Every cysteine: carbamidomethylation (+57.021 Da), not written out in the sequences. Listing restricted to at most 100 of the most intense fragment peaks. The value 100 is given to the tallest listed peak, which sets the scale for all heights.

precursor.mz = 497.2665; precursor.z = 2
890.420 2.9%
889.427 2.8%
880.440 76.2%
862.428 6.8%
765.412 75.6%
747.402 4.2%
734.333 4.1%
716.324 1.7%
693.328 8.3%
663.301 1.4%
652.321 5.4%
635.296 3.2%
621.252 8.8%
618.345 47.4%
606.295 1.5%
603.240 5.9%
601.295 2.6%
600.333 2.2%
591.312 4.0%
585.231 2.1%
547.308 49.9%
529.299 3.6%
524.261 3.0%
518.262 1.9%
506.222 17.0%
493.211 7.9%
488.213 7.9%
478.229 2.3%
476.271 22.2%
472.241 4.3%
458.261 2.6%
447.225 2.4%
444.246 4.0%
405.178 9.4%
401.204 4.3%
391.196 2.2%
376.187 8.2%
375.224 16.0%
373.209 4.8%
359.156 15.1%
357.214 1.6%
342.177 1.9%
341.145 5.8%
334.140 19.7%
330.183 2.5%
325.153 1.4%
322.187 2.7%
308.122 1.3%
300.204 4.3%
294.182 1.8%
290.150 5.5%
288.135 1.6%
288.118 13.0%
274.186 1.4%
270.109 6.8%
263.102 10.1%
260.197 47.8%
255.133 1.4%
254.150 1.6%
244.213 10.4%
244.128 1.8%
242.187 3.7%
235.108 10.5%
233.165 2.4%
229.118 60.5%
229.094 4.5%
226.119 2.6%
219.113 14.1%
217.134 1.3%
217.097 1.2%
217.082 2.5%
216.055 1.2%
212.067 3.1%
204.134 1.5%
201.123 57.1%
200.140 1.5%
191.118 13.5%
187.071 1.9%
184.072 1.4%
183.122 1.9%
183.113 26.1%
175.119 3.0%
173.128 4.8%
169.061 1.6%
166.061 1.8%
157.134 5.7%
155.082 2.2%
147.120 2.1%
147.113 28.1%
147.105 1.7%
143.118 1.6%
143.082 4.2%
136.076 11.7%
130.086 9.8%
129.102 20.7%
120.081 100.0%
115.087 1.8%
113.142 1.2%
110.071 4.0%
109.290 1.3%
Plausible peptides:
#1 IDFAATDIK | 99%
Elemental formula: C45H72N10O15; Precursor error: +0.6 ppm; Matched intensity: 78%; Bonds covered: 8 of 8; Observed mass: 992.518 Da; Residues whose order the peaks leave open: none
What each peak is: imm F = 120.081; y8 = 880.440; y7 = 765.412; b2 = 229.118; a2 = 201.123; y5 = 547.308; y2 = 260.197; y6 = 618.345; y1 = 147.113; y4 = 476.271; y1-H2O = 129.102; internal DFA = 334.140; y3 = 375.224; internal AATD = 359.156; internal FA = 219.113; internal FA-CO = 191.118; internal ATD = 288.118; internal DF-CO = 235.108; internal DF = 263.102; y1-NH3 = 130.086; internal DFAA = 405.178; b3 = 376.187; y8-H2O = 862.428; internal ATD-H2O = 270.109; internal FAA = 290.150; internal ATDI = 401.204; internal AA = 143.082; y7-H2O = 747.402; b7 = 734.333; y2-H2O = 242.187; y5-H2O = 529.299; internal AAT-H2O = 226.119; b6-H2O = 601.295; y4-H2O = 458.261; internal TD = 217.082; b4 = 447.225; internal FAAT = 391.196; y6-H2O = 600.333; b5 = 518.262; internal AA-CO = 115.087; internal AAT = 244.128; b7-H2O = 716.324; y3-H2O = 357.214

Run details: Taxonomy: Entamoeba histolytica HM-1:IMSS. Sample details: strain: HM-1:IMSS; material: trophozoites; genotype: empty vector (pEhEx-HA mock); treatment: DSP crosslinking; medium: BIS medium; extract: anti-HA co-immunoprecipitation eluate. The peptides come from proteins digested with trypsin. Mass spectrometer: Orbitrap Fusion Lumos.